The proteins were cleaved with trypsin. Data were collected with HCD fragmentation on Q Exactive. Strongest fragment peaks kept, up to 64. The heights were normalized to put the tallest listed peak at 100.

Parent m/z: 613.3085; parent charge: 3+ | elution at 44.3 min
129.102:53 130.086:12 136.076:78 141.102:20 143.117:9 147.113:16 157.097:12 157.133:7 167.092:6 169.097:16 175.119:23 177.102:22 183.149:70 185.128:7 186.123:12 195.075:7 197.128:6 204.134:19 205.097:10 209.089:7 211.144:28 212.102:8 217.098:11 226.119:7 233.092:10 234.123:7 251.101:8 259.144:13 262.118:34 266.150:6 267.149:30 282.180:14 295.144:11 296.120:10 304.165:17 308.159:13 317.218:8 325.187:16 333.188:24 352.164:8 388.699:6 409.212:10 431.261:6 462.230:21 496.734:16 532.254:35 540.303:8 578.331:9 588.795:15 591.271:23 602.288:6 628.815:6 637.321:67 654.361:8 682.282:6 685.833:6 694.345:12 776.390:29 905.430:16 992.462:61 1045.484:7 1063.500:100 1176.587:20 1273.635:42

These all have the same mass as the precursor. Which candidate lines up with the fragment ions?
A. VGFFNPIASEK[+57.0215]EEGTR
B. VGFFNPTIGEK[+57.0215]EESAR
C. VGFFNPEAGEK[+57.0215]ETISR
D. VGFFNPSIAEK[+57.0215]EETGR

VGFFNPIASEK[+57.0215]EEGTR, labeled A. b and y ions that find a matching peak: 18 for A, 14 for B, 8 for C and 14 for D.

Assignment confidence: strong
Peak assignments:
  129.102 a2
  157.097 b2
  157.133 int(IA-CO)
  175.119 y1
  177.102 int(GF-CO)
  183.149 int(PI-CO)
  185.128 int(IA)
  205.097 int(GF)
  211.144 int(PI)
  212.102 int(NP)
  234.123 int(FN-CO)
  262.118 int(FN)
  267.149 int(FF-CO)
  282.180 int(PIA)
  295.144 int(FF)
  304.165 b3
  325.187 int(NPI)
  333.188 y3
  352.164 int(GFF)
  388.699 y6++
  462.230 y4
  496.734 y8++
  532.254 y9++
  588.795 y10++
  591.271 y5
  628.815 y11-NH3++
  637.321 y11++
  685.833 y12-NH3++
  694.345 y12++
  776.390 y6
  905.430 y7
  992.462 y8
  1063.500 y9
  1176.587 y10
  1273.635 y11